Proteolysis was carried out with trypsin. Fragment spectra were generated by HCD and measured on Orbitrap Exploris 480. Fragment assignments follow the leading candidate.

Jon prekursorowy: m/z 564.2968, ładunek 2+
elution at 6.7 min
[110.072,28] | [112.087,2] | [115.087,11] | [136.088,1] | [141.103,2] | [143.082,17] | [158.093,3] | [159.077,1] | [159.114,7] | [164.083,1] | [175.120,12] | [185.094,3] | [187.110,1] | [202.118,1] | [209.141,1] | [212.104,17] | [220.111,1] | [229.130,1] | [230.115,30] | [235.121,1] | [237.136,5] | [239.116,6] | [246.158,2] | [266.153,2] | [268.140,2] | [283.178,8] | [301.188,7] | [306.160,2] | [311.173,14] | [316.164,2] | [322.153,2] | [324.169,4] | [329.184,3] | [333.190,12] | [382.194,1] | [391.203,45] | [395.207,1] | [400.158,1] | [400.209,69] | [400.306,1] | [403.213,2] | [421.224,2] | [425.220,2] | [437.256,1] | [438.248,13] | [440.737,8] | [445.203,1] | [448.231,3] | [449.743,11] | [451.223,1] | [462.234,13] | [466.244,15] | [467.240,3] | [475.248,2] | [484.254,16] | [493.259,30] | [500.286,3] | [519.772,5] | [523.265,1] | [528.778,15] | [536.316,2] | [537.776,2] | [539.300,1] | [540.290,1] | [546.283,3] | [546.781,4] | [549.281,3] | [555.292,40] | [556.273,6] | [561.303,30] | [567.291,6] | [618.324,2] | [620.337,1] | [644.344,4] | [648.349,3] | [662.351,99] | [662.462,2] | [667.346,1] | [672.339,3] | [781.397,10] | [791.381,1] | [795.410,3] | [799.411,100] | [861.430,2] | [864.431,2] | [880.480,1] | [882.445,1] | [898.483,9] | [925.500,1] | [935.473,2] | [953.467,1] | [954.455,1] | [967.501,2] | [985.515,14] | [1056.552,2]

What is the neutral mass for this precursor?
The expression (m/z − 1.00728) × 2 evaluates to 1126.579 Da.

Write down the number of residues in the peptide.
The peptide has 11 residues.

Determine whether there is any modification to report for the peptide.
Modifications to report: none.

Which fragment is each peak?
y1 175.120
y2 246.158
y3 333.190
y4 462.234
y5 561.303
y6 662.351
y7 799.411
y7++ 400.209
y8 898.483
y8++ 449.743
y9 985.515
y9++ 493.259
y10 1056.552
y10++ 528.778
b2 143.082
b3 230.115
b4 329.184
b5 466.244
b6 567.291
b8 795.410
b9 882.445
b10 953.467
y1-NH3 158.093
y2-NH3 229.130
y3-NH3 316.164
y4-NH3 445.203
y6-H2O 644.344
y7-H2O 781.397
y7-H2O++ 391.203
y8-H2O++ 440.737
y9-H2O 967.501
y9-H2O++ 484.254
y10-H2O++ 519.772
b3-H2O 212.104
b4-H2O 311.173
b5-H2O 448.231
b6-H2O 549.281
b7-H2O 648.349
b9-H2O 864.431
b10-H2O 935.473
a2 115.087
a3 202.118
a4 301.188
a5 438.248
a6 539.300
p-H2O++ 555.292
int. AS 159.077
int. SV-CO 159.114
int. SV 187.110
int. VH-CO 209.141
int. VH 237.136
int. HT 239.116
int. SVH-H2O 306.160
int. SVH 324.169
int. ASVH 395.207
int. SVHT 425.220
int. VHTV 437.256
immonium H 110.072
immonium R-NH3 112.087

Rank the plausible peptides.
1. AASVHTVESAR: 0.99

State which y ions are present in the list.
y1, y2, y3, y4, y5, y6, y7, y8, y9 and y10.

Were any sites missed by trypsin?
Missed cleavages: none.

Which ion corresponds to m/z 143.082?
Ion b2 is the peak at m/z 143.082: the first 2 residues (AA), charge 1+.

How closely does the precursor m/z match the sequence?
theoretical_mz=564.2938; error=+5.3 ppm.